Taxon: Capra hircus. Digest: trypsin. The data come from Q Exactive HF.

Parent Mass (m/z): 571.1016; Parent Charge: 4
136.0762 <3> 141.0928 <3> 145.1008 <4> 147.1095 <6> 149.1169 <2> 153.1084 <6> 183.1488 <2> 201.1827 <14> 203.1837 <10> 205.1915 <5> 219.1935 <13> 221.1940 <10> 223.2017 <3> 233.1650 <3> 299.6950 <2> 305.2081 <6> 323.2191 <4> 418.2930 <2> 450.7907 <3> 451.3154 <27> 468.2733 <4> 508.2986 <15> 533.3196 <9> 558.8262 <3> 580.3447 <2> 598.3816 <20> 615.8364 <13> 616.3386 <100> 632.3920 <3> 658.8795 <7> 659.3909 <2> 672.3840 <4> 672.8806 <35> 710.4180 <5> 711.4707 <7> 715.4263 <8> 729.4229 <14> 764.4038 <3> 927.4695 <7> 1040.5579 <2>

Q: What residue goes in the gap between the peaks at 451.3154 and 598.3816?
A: The match is phenylalanine (F): gap 147.0662, residue mass 147.0684.

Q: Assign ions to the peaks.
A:
136.0762 Imm-Y
299.6950 y2^2
305.2081 whole tag
450.7907 b2^2
451.3154 y1
468.2733 b1
508.2986 b3^2
558.8262 b4^2
598.3816 y2
616.3386 b5^2
672.8806 b6^2
711.4707 y3
729.4229 b7^2
764.4038 internal K[iTRAQ8plex]DTD

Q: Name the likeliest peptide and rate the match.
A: [iTRAQ8plex]-YK[iTRAQ8plex]DTDLLILFK[iTRAQ8plex]
Probability correct: 0.99
Lower-ranked matches: none found

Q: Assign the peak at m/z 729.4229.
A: Ion b7^2 is the peak at m/z 729.4229: the first 7 residues (YKDTDLL), charge 2+.